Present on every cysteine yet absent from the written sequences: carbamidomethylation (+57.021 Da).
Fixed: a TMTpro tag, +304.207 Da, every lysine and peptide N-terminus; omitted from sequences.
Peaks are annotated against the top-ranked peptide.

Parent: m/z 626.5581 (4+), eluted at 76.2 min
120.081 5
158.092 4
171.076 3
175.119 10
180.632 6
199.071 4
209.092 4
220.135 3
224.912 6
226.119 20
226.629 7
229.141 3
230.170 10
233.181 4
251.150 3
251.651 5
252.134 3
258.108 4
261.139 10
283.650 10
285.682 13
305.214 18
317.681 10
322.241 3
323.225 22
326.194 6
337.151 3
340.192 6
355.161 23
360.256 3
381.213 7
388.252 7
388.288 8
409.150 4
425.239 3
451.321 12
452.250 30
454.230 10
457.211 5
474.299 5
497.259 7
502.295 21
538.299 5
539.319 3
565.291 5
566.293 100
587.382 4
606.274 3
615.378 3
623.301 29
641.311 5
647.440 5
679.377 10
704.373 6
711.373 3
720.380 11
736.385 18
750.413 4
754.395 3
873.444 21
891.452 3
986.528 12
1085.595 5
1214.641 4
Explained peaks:
y1	175.119
y4	497.259
b1	452.250
b2	566.293
b3	679.377
b4	750.413
y1-NH3	158.092
y6-H3PO4	623.301
y7-H3PO4	736.385
y8-H3PO4	873.444
y9-H3PO4	986.528
y10-H3PO4	1085.595
y11-H3PO4	1214.641
y13-H3PO4++	720.380
b2-CH4SO	502.295
b3-CH4SO	615.378
a2	538.299
int(PQ)	226.119
int(LH)	251.150
int(QE)	258.108
int(EPQ-H2O)	337.151
int(EPQ)	355.161
int(IGS[+79.9663]A)	409.150
int(PQEV)	454.230
int(PQEVLH)	704.373
cleaved tag	305.214
Possible peptides:
1) M[+15.9949]NLASEPQEVLHIGS[+79.9663]AHNR, very high, 99%
Mods: oxidation on M1 and phosphorylation on S15 | Molecular formula: C96[13C]7H169N30[15N]2O36PS | Intensity explained: 62% | Source protein: PDZ and LIM domain protein 1 (Pdlim1, O70400) | Residues: 104-122 | Taxon: Mus musculus

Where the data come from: The sample was prepared from Mus musculus. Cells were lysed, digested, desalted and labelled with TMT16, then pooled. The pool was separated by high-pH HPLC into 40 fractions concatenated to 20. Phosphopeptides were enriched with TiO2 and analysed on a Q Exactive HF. Sample conditions: run type: fraction series; material: leukemia cells from xenograft; health: CRLF2-rearranged Ph-like B-cell acute lymphoblastic leukemia; treatment: ruxolitinib in vivo; extract: TiO2 phosphopeptide enrichment; mixed channels: ruxolitinib 0, 3, 7, 28, 56 days in two xenograft models; fraction: 16. For digestion, trypsin was used. Fragmentation: HCD; instrument: Q Exactive HF.